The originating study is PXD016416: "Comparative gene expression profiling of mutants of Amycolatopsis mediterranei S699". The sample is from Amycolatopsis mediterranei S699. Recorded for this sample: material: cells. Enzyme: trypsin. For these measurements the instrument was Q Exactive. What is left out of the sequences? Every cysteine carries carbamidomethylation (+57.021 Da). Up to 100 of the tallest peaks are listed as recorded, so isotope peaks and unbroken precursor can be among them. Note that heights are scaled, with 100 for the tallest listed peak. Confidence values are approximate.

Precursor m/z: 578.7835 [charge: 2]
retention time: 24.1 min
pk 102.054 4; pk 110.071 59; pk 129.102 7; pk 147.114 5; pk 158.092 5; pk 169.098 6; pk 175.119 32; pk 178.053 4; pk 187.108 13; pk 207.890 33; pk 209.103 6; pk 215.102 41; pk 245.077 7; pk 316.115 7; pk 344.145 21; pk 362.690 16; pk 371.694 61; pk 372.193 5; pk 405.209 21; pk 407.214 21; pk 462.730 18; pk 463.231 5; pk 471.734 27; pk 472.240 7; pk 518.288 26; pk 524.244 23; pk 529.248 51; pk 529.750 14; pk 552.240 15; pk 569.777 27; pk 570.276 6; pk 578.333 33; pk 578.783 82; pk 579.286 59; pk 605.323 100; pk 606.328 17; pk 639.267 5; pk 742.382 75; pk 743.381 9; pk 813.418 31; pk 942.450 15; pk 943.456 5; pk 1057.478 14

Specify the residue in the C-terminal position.
Arginine, written R.

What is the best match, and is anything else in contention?
VDEAHSITER
Conf.: confident

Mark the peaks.
| m/z | ion |
|---|---|
| 175.119 | y1 |
| 405.209 | y3 |
| 518.288 | y4 |
| 605.323 | y5 |
| 742.382 | y6 |
| 371.694 | y6++ |
| 813.418 | y7 |
| 407.214 | y7++ |
| 471.734 | y8++ |
| 1057.478 | y9 |
| 529.248 | y9++ |
| 215.102 | b2 |
| 344.145 | b3 |
| 552.240 | b5 |
| 639.267 | b6 |
| 158.092 | y1-NH3 |
| 362.690 | y6-H2O++ |
| 462.730 | y8-H2O++ |
| 187.108 | a2 |
| 524.244 | a5 |
| 569.777 | precursor-H2O++ |
| 578.783 | precursor++ |
| 209.103 | AH internal |
| 245.077 | DE internal |
| 316.115 | DEA internal |
| 102.054 | immonium E |
| 110.071 | immonium H |
| 372.193 | y6++ iso1 |
| 463.231 | y8-H2O++ iso1 |
| 472.240 | y8++ iso1 |
| 529.750 | y9++ iso1 |
| 570.276 | precursor-H2O++ iso1 |
| 579.286 | precursor++ iso1 |
| 606.328 | y5 iso1 |
| 743.381 | y6 iso1 |

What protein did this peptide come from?
citrate synthase (unknown stereospecificity) (RAM_43385, A0A9R0UDN2), residues 150 to 159.

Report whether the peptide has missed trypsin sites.
The peptide contains none.

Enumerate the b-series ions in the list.
b2, b3, b5 and b6.